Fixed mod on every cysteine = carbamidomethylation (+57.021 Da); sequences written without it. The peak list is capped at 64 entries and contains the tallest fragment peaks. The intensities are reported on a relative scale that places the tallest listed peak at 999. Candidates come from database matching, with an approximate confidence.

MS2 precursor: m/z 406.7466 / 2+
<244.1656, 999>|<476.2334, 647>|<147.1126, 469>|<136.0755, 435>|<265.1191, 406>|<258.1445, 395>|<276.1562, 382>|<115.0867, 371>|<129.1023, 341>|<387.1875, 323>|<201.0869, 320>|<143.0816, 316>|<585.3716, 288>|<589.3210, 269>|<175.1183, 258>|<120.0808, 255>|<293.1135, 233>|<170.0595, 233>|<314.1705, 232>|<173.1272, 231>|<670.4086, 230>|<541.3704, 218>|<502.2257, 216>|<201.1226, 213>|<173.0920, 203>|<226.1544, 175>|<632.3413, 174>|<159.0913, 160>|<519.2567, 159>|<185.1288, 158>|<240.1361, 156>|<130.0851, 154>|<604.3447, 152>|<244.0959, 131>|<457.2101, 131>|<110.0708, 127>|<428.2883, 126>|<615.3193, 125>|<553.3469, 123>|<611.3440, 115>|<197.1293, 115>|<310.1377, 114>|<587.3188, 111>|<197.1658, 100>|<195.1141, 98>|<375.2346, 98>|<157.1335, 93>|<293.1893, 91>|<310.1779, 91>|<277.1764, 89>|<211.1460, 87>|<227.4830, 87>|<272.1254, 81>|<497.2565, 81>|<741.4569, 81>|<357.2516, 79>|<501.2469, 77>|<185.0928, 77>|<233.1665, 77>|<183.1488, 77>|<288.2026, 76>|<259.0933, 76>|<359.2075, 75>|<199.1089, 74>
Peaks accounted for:
  147.1126 y1
  244.1656 y2
  357.2516 y3
  428.2883 y4
  541.3704 y5
  670.4086 y6
  741.4569 y7
  143.0816 b2
  272.1254 b3
  129.1023 y1-H2O
  130.0851 y1-NH3
  226.1544 y2-H2O
  115.0867 a2
  314.1705 internal-AEL
Candidate peptides:
* AAELALPK [secure]
Modified residues: none
Chemical formula: C37H65N9O11
Monoisotopic mass: 811.4804 Da
Matched intensity: 30%
Bond coverage: 7 of 7
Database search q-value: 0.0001
Source protein: Chromosome 23 C6orf132 homolog (C23H6orf132, A0A3Q1LLX1)
Location: 355-362
Protein's organism: Bos taurus
Residues the ladder does not order: none

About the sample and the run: organism=Bos taurus. Cleavage enzyme: trypsin. Recorded with HCD fragmentation (instrument: Q Exactive HF).